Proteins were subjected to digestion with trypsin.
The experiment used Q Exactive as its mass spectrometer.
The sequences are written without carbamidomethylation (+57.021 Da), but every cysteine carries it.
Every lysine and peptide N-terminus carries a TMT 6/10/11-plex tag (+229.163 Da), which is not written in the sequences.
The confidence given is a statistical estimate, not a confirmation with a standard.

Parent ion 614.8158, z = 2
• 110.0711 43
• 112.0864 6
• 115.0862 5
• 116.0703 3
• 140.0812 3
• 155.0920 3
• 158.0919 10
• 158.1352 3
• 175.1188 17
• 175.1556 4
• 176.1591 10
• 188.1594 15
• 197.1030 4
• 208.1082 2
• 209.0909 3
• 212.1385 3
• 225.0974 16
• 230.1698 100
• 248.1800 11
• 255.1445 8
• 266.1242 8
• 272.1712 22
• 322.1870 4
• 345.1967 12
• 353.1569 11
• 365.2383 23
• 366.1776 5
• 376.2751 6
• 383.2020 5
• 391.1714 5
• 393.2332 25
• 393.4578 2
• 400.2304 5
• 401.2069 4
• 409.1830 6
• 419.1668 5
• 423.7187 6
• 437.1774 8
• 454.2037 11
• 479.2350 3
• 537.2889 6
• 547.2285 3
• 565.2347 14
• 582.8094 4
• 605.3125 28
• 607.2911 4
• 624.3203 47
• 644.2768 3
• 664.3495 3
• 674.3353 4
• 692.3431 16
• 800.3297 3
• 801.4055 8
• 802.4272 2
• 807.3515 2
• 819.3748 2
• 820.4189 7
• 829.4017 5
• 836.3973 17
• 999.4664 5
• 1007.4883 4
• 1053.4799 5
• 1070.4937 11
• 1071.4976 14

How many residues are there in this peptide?
Number of residues: 8.

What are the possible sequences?
YPDSHQPR - 99%

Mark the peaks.
imm. H at 110.0711, imm. R-NH3 at 112.0864, y1-NH3 at 158.0919, y1 at 175.1188, int(SH-CO) at 197.1030, int(SH) at 225.0974, intact tag at 230.1698, y2-NH3 at 255.1445, int(HQ) at 266.1242, y2 at 272.1712, int(SHQ) at 353.1569, a1 at 365.2383, y3-NH3 at 383.2020, b1 at 393.2332, y3 at 400.2304, int(PDSH) at 437.1774, b6 2+ at 479.2350, y4 at 537.2889, int(PDSHQ) at 565.2347, b3 at 605.3125, y5-NH3 at 607.2911, y5 at 624.3203, a4 at 664.3495, b4-H2O at 674.3353, b4 at 692.3431, a5 at 801.4055, y7-NH3 at 819.3748, b5 at 829.4017, y7 at 836.3973

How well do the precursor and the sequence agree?
Expected m/z 614.8172; deviation -2.3 ppm.

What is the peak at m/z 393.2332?
The ion observed at m/z 393.2332 is b1. It represents the first residue (Y), charge 1+.